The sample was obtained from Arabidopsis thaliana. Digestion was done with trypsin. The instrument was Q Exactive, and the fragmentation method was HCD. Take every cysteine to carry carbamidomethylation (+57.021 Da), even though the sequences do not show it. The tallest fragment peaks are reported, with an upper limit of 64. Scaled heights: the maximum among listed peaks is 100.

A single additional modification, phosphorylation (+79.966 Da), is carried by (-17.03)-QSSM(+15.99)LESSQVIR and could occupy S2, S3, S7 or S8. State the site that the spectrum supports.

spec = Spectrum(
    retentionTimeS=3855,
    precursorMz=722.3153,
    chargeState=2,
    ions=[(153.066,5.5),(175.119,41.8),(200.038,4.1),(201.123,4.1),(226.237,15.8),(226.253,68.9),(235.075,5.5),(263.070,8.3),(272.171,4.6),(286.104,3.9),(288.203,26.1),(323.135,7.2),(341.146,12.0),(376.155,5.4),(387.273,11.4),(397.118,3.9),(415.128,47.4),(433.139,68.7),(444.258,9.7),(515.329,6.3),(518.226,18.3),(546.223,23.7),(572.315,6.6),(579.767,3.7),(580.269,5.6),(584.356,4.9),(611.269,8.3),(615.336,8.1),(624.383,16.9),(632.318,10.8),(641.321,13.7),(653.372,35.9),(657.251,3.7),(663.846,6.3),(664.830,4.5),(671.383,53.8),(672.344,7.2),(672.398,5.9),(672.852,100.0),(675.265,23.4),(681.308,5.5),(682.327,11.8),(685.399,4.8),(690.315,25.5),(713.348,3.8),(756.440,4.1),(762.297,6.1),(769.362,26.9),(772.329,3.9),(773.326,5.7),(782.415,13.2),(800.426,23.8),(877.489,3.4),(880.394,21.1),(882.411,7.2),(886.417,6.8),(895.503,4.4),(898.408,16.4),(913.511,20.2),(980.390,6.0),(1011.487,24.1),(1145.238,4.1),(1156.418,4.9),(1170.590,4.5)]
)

Evidence: y5 at 682.327 and b7 at 762.297. Fits S8. Does not fit S7. Checked against b4 at 433.139, y6 at 769.362 and y8 at 1011.487: S8 fits, no fit for S3. When tested against b4 at 433.139, y6 at 769.362 and y8 at 1011.487, the placement at S8 holds and the placement at S2 does not. It is on S8, making the peptide (-17.03)-QSSM(+15.99)LESS(+79.97)QVIR.

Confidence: very high
Interpreted peaks: 175.119 (y1 +R); 288.203 (y2 +I); 387.273 (y3 +V); 515.329 (y4 +Q); 682.327 (y5 +S(+79.97)); 769.362 (y6 +S); 898.408 (y7 +E); 1011.487 (y8 +L); 579.767 (y9++ +M(+15.99)); 286.104 (b3 +(-17.03)-QSS); 433.139 (b4 +M(+15.99)); 546.223 (b5 +L); 675.265 (b6 +E); 762.297 (b7 +S); 1156.418 (b10 +S(+79.97)QV); 584.356 (y5-H3PO4); 671.383 (y6-H3PO4); 800.426 (y7-H3PO4); 880.394 (y7-H2O); 913.511 (y8-H3PO4); 415.128 (b4-H2O); 611.269 (b6-CH4SO); 657.251 (b6-H2O); 518.226 (a5); 690.315 (precursor-CH4SO++); 235.075 (int(SM(+15.99)))